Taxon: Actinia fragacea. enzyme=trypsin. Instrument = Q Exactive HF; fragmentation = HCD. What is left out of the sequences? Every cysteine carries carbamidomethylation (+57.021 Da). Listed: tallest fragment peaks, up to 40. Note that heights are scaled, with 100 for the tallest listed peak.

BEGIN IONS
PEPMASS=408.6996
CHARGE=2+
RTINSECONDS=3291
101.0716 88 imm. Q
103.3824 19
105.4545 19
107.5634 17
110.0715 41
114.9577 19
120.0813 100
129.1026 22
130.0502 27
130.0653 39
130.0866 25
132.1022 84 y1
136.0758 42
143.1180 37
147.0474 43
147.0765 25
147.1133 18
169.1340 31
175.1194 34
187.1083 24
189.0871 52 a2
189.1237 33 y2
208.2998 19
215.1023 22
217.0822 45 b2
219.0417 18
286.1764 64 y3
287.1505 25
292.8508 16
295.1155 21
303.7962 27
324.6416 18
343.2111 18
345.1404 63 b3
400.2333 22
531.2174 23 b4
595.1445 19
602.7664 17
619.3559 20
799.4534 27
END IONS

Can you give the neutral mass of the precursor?
The m/z less the proton mass (1.00728), all multiplied by 2, is 815.385 Da.

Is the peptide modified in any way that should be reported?
No, none to report.

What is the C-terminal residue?
Leucine or isoleucine, written L/I.

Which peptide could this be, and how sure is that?
SEQWPGI, probability 95%